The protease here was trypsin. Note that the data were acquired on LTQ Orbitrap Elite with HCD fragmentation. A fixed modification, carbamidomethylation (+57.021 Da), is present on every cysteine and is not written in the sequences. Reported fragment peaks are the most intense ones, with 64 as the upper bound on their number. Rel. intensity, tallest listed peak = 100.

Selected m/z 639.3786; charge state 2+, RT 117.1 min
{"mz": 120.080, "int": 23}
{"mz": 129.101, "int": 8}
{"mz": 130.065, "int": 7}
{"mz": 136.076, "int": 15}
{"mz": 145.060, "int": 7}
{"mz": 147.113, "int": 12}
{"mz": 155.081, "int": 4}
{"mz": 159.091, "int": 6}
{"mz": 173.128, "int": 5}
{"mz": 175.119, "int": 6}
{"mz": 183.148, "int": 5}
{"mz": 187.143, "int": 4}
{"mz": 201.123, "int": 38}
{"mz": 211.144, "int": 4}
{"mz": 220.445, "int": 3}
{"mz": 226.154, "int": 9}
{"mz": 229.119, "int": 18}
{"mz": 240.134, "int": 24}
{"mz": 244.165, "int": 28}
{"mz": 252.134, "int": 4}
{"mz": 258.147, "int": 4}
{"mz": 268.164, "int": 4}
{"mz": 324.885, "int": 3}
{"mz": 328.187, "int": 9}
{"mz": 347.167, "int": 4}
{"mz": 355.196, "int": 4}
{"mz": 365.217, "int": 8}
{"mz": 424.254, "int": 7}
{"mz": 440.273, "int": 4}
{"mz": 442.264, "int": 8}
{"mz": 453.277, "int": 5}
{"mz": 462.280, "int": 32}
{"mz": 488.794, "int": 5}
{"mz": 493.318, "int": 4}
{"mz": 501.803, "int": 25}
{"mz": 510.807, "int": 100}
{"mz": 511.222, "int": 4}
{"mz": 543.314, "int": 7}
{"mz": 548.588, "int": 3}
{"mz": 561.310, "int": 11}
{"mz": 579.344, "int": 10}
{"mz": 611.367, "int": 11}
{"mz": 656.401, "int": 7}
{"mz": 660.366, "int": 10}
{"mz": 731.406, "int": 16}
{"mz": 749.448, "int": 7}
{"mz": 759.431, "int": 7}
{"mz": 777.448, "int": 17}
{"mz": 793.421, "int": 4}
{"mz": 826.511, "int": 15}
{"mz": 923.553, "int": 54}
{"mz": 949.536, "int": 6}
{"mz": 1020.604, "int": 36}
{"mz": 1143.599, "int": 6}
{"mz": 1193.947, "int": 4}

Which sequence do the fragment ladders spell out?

Precursor neutral mass is 1276.743 Da (m/z 639.3786, charge state 2+).

y series read C-terminus first; origin at water plus a proton (19.018):
y1 147.113: +128.095 = K
y2 244.165: +97.052 = P
y4 442.264: +198.099 = possibly P + T (order not shown)
y5 543.314: +101.050 = T
y6 656.401: +113.087 = L/I
y8 826.511: +170.110 = possibly A + V, or G + L/I (order not shown)
y9 923.553: +97.042 = P
y10 1020.604: +97.051 = P
Spacing between the final y ion and MH+: 257.15 = possibly E + K, or R + T (order not shown)

The b ions, taken from the N-terminus, build up from a proton (1.007):
b? 145.060: +144.053 = possibly G + S (order not shown)
b? 258.147: +113.087 = L/I
b? 355.196: +97.049 = P

These singly charged ions give only part of the sequence: [144.053 Da]LPP[170.110 Da]LT[198.099 Da]PK. L = Leu or Ile.

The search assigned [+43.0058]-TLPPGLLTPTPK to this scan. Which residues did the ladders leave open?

144.053: [+43.0058]-T, 144.053 by calculation
170.110: GL, 170.106 by calculation
198.099: PT, 198.100 by calculation
Whole peptide: calculated 1276.739 Da, measured 1276.743.

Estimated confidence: strong
Assigned peaks:
y10 2+	510.81
y9	923.55
y10	1020.60
y9 2+	462.28
y2	244.17
y10-H2O 2+	501.80
b2-H2O	240.13
y8	826.51
y1	147.11
y3-NH3	328.19
y2-H2O	226.15
y1-H2O	129.10
y4	442.26
int. LPPG	365.22
y5	543.31
y6	656.40
y4-H2O	424.25
b1	145.06
int. LP-CO	183.15
y9-H2O 2+	453.28
int. PPG	252.13
int. PG	155.08
int. PGL	268.16
int. LP	211.14
b2	258.15
b3	355.20